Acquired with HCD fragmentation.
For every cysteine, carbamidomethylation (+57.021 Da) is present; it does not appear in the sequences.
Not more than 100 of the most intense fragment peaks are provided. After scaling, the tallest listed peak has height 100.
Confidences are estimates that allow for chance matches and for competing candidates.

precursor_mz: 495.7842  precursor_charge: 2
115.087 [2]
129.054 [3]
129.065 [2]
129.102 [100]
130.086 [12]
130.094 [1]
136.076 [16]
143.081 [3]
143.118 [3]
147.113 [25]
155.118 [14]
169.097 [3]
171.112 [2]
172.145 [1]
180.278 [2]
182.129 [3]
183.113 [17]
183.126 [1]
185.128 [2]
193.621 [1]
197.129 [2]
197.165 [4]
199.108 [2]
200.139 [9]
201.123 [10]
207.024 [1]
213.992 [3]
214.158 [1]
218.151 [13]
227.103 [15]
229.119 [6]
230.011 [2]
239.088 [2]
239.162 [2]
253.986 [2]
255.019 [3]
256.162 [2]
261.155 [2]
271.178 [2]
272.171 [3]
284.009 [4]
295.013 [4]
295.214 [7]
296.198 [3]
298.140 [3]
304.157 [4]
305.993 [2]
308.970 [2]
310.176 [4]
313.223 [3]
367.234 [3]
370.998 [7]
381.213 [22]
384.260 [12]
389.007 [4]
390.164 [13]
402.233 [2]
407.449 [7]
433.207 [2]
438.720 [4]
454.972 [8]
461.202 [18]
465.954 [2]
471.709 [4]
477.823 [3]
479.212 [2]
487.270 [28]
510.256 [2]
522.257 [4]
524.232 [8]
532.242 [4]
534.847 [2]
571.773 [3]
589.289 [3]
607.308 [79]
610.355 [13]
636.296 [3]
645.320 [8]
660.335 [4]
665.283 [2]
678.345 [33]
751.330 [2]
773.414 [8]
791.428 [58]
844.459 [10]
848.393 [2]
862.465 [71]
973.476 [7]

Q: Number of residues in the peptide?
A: 9 residues long.

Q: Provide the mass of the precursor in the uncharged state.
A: From (m/z − 1.00728) × 2 we get 989.554 Da.

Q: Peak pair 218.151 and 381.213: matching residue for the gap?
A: The gap comes to 163.062. The residue that fits is tyrosine (Y), residue mass 163.063.

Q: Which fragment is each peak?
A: y1-H2O 129.102; y1-NH3 130.086; Imm-Y 136.076; y1 147.113; int(AP) 169.097; a2 172.145; b2-H2O 182.129; b2-NH3 183.113; int(AL) 185.128; int(PE-CO) 199.108; b2 200.139; y2-NH3 201.123; y2 218.151; int(PE) 227.103; b3-H2O 295.214; b3-NH3 296.198; int(APE) 298.140; y5²⁺ 304.157; b3 313.223; b4-NH3 367.234; y3 381.213; b4 384.260; int(PEY) 390.164; int(APEY) 461.202; precursor-NH3²⁺ 487.270; y4 510.256; y5 607.308; b6 610.355; y6-H2O 660.335; y6 678.345; b7 773.414; y7 791.428; b8 844.459; y8 862.465

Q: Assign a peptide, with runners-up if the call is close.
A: KALAPEYAK
Posterior probability: 99%
Other possibilities: none found

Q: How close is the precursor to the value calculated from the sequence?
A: The calculated m/z equals 495.7846; accordingly, the error equals -0.7 ppm.

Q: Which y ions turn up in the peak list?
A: y1, y2, y3, y4, y5, y6, y7 and y8.